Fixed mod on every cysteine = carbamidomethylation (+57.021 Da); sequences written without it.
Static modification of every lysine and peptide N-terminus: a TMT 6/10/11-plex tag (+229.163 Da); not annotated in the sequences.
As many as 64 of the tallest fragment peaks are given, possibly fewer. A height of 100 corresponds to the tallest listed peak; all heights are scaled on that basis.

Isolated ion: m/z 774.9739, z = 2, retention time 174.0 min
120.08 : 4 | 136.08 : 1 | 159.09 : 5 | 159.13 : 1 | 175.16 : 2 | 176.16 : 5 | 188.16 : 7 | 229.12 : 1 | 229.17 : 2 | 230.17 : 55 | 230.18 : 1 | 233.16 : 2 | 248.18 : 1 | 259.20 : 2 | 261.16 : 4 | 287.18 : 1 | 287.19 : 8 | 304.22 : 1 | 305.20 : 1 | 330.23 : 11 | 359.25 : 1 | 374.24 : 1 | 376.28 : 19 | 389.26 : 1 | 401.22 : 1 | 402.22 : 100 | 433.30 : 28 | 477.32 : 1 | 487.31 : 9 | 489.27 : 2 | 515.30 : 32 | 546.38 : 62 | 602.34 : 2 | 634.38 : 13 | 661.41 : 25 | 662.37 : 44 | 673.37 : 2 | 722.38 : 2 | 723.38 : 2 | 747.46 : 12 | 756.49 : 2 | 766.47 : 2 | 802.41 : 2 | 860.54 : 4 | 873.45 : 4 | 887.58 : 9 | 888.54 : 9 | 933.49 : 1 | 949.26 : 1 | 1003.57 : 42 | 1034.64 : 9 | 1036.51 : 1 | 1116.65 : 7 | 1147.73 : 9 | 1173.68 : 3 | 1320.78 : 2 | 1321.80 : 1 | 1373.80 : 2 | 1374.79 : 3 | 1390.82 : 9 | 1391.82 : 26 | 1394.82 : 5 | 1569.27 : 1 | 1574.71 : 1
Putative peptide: GDIFLLDLGK (confident)
Formula: C67[13C]8H123N13[15N]2O19
Error: +0.2 ppm
Intensity explained: 80%
Cleavages seen: 8 of 9
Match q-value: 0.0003
Assigned peaks: y1 = 376.28, y2 = 433.30, y3 = 546.38, y4 = 661.41, y6 = 887.58, y7 = 1034.64, y8 = 1147.73, b1 = 287.19, b2 = 402.22, b3 = 515.30, b4 = 662.37, b6 = 888.54, b7 = 1003.57, b8 = 1116.65, y1-NH3 = 359.25, y5-H2O = 756.49, a1 = 259.20, a3 = 487.31, a4 = 634.38, a6 = 860.54, internal DI = 229.12, internal IF-CO = 233.16, internal IF = 261.16, internal IFL = 374.24, internal DIFL = 489.27, imm F = 120.08, tag ion = 230.17

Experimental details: Origin (species): Homo sapiens. The sample: material: lung tissue; clinical group: never-smoker lung adenocarcinoma without EGFR or ALK alteration; extract: tryptic peptides, high-pH reversed-phase fraction, global proteome; fraction: 14. Enzyme used for proteolysis: trypsin. Precursors were fragmented using HCD; instrument: Q Exactive.